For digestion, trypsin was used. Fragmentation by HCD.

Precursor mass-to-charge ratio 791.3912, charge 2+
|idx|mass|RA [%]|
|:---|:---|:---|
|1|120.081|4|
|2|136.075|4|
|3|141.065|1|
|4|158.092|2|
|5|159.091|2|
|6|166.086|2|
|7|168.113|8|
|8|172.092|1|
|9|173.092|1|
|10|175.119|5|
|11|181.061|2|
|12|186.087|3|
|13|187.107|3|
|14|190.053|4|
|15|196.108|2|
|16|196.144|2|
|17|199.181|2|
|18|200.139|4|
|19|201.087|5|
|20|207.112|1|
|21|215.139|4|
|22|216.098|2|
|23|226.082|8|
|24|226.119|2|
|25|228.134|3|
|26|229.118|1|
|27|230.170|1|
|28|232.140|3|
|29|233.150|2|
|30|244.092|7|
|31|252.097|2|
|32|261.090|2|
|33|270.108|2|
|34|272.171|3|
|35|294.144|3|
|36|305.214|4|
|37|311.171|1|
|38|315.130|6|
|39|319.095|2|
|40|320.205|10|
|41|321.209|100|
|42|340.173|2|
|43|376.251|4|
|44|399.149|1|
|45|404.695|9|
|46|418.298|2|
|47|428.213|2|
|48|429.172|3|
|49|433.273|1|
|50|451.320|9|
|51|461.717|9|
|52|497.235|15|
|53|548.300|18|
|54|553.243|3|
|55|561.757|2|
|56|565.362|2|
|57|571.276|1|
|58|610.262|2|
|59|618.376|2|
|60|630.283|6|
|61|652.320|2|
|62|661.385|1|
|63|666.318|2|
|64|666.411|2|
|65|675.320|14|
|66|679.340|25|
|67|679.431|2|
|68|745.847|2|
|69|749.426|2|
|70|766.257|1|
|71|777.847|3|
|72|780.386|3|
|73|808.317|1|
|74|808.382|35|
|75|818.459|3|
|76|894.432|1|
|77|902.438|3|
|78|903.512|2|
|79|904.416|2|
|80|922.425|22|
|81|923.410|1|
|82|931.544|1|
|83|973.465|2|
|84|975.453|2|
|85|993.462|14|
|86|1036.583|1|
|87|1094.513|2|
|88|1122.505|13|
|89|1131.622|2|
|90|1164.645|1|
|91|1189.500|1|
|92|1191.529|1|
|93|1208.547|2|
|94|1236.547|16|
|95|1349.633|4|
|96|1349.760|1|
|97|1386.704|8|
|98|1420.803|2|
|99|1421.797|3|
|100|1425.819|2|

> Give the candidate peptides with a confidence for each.
[TMTpro]-AGDMENAENILT
Match confidence: very high
Close rivals: none found

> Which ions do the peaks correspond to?
808.38 (b5+); 679.34 (b4+); 922.43 (b6+); 548.30 (b3+); 1236.55 (b9+); 993.46 (b7+); 1122.51 (b8+); 315.13 (internal-ENA); 215.14 (y2-H2O+); 376.25 (b1+); 1349.63 (b10+); 305.21 (cleaved tag); 429.17 (internal-NAEN); 780.39 (a5+); 1094.51 (a8+); 233.15 (y2+); 904.42 (b6-H2O+); 1208.55 (a9+); 975.45 (b7-H2O+); 428.21 (internal-AENI); 433.27 (b2+); 1189.50 (y11-NH3+); 894.43 (a6+)

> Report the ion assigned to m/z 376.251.
m/z 376.251, ion b1+, the first residue (A), charge 1+.

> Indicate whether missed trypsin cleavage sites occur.
No.

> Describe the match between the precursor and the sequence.
+0.1 ppm, based on a calculated m/z of 791.3911.